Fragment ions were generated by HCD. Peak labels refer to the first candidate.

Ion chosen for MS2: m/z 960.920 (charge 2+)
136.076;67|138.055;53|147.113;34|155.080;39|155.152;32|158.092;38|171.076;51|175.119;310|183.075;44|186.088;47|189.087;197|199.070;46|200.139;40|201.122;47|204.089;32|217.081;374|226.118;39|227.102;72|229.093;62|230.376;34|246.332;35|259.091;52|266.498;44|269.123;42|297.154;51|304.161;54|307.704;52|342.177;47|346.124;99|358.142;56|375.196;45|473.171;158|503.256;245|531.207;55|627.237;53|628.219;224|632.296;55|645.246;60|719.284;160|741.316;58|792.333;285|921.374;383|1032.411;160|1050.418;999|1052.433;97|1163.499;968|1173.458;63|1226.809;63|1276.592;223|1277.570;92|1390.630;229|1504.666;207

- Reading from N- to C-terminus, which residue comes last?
  Arginine, i.e. R.

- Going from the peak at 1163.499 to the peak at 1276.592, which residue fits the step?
  The step is 113.093; leucine or isoleucine (L/I) has residue mass 113.084 and matches it.

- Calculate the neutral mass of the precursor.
  Neutral mass = 2 × (m/z − 1.00728) = 1919.825 Da.

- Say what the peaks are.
  175.12: y1 +R, 304.16: y2 +E, 375.20: y3 +A, 503.26: y4 +Q, 632.30: y5 +E, 792.33: y6 +C[Carbamidomethyl], 921.37: y7 +E, 1050.42: y8 +E, 1163.50: y9 +I, 1276.59: y10 +L, 1390.63: y11 +N, 1504.67: y12 +N, 217.08: b2 +SE, 346.12: b3 +E, 531.21: b5 +AN, 645.25: b6 +N, 158.09: y1-NH3, 1032.41: y8-H2O, 199.07: b2-H2O, 627.24: b6-H2O, 628.22: b6-NH3, 189.09: a2, 186.09: int. AN, 229.09: int. NN, 259.09: int. EE, 342.18: int. NNL

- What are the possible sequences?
  SEEANNLIEEC[Carbamidomethyl]EQAER
Reliability: 0.99

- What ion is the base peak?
  The ion y8 accounts for m/z 1050.418: the last 8 residues (EECEQAER), charge 1+.

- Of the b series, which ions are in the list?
  b2, b3, b5 and b6.